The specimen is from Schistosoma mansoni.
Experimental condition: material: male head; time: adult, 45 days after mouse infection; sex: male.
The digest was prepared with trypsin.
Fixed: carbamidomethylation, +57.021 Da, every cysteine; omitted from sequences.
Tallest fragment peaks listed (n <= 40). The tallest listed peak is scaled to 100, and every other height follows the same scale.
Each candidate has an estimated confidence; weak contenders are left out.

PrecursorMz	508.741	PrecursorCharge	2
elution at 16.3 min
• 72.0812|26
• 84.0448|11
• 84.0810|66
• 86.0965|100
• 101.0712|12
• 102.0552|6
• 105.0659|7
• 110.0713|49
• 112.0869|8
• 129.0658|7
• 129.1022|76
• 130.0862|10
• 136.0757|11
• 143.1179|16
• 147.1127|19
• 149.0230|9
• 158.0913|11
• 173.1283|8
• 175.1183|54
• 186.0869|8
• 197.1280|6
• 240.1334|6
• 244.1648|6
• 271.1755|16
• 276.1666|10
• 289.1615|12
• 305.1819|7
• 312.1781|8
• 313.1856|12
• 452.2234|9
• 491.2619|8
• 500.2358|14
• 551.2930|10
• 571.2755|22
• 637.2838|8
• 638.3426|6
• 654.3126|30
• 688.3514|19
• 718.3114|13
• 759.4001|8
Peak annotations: 86.0965 imm(L/I), 101.0712 a2, 110.0713 imm(H), 112.0869 imm(R-NH3), 129.0658 b2, 158.0913 a3, 175.1183 y1, 186.0869 b3, 312.1781 y2, 500.2358 y4, 571.2755 y5, 654.3126 y6-CH4SO, 718.3114 y6
Best match: AGGIM(+15.99)AGMHR
Probability: 99%
Chemical formula: C40H69N15O12S2; Cleavages seen: 7 of 9; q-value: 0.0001; Neutral mass: 1015.467 Da